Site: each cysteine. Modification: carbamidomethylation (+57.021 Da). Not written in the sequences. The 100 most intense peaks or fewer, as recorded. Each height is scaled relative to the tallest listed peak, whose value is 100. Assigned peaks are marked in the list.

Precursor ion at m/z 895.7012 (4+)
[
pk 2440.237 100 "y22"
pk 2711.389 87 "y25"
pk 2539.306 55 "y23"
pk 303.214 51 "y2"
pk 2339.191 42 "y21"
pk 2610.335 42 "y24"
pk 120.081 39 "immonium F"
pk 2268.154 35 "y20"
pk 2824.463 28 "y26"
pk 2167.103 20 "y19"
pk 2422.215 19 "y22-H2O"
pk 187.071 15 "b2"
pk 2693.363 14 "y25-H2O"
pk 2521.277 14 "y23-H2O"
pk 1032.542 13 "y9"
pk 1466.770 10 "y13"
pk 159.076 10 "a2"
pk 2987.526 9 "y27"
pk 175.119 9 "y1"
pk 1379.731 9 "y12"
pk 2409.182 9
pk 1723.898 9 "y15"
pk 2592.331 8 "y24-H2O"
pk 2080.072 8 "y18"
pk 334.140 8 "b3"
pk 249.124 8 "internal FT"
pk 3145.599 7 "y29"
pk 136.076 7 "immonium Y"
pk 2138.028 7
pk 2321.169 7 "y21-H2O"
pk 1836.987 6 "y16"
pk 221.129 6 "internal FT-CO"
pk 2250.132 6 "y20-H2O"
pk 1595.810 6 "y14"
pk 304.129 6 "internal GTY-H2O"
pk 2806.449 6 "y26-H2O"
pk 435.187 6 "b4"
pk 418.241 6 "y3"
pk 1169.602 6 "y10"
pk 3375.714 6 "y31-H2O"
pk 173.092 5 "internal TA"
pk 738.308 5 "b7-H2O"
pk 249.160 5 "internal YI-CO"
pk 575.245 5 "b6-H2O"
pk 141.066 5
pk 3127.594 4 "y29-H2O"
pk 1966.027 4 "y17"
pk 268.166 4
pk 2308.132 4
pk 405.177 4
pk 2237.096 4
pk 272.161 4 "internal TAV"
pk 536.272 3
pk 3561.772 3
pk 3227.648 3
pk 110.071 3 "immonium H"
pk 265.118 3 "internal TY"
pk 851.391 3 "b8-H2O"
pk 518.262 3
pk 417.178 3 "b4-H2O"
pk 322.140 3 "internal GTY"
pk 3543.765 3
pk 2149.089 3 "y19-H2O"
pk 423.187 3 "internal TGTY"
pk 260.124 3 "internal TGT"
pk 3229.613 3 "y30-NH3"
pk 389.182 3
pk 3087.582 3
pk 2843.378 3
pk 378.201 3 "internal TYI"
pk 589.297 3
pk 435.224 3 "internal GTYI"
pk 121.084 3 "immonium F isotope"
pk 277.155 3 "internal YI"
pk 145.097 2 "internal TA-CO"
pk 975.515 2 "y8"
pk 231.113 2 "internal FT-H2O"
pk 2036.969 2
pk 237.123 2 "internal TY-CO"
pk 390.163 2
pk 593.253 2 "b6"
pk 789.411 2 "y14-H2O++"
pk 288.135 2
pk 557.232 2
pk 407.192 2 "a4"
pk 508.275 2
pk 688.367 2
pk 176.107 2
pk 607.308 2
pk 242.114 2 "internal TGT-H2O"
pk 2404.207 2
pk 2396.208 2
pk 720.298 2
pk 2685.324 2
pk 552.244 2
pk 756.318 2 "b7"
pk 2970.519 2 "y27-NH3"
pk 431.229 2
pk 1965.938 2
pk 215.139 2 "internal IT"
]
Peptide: GEFTGTYITAVTATSNEIKESPLHGTQNTIN(+0.98)KR
P(correct): 99%
Next best: nothing close
Chemical formula: C154H247N43O55
Precursor mass error: -2.7 ppm
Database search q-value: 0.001
Order taken from the database: G1-E2, G5-T6, P22-L23, T26-I30

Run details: The sample comes from Homo sapiens. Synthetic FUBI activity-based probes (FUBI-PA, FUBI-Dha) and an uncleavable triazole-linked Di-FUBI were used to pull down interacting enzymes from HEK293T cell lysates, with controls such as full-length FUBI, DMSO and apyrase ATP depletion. The sample: strain: HEK293T; material: cell lysate pulldown; extract: neutravidin affinity pulldown. Protein cleavage by trypsin. Run on Orbitrap Exploris 480. Peaks come from MaxQuant's processed lists, in which most multiply charged fragments are given as 1+.